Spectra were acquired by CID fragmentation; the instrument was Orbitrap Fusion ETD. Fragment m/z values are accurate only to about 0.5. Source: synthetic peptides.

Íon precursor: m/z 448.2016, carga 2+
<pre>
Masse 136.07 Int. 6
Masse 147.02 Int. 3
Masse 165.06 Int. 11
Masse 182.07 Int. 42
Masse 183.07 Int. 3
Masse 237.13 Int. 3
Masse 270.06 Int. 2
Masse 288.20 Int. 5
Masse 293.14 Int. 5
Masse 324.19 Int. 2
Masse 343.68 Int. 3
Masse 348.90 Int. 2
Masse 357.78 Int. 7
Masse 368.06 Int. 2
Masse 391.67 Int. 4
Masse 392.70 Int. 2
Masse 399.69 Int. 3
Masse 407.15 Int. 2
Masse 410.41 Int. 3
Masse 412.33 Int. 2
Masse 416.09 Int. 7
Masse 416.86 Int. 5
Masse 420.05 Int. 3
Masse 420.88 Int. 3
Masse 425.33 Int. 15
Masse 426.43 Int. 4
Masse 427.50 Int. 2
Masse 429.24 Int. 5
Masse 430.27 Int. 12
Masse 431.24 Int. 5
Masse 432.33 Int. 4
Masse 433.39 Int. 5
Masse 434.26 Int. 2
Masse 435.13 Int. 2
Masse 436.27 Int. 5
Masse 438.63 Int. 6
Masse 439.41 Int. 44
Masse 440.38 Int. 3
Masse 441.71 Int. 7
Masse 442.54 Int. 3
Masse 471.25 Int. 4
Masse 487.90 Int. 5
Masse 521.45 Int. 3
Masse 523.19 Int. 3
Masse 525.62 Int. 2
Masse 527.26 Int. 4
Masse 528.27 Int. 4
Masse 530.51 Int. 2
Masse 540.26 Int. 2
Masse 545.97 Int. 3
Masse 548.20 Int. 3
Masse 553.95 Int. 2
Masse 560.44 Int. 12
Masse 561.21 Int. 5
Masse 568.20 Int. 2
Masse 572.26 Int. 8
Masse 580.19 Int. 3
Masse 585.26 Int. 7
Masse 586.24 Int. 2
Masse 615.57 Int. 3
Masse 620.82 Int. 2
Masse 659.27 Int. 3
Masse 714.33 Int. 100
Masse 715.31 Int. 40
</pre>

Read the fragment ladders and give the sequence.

The precursor m/z of 448.2016 at charge 2+ translates to a neutral mass of 894.389 Da.

In the y series, reading runs from the C-terminus and begins at water plus a proton (19.018):
y1 182.07: +163.05 = Y
y(n) 425.33: +243.26 = a gap that could be D + K/Q, or E + N, or G + W, or R + S
y(n) 572.26: +146.93 = F
y(n) 659.27: +87.01 = S
Delta (MH+ - last y): 236.13 = a gap that could be H + V

b series read N-terminus first; origin at a proton (1.007):
b2 237.13: +236.12 = a gap that could be H + V
b3 324.19: +87.06 = S
b4 471.25: +147.06 = F
b5 528.27: +57.02 = G
b6 585.26: +56.99 = G
b7 714.33: +129.07 = E
Difference between MH+ less water and the last b ion: 163.06 = Y

That gives <236.12>SFGGEY; these steps do not settle the rest.

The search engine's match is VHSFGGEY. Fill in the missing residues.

Gap 236.12 -> VH (236.127)
Calculated mass 894.387 Da; observed 894.389 Da.

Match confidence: 0.99
Labelled peaks: Imm-Y at 136.07, y1-NH3 at 165.06, y1 at 182.07, b2 at 237.13, b3 at 324.19, y4-H2O at 407.15, y4 at 425.33, y4 isotope at 426.43, precursor-H2O++ at 439.41, b4 at 471.25, b5 at 528.27, y5 at 572.26, b6 at 585.26, b6 isotope at 586.24, y6 at 659.27, b7 at 714.33, b7 isotope at 715.31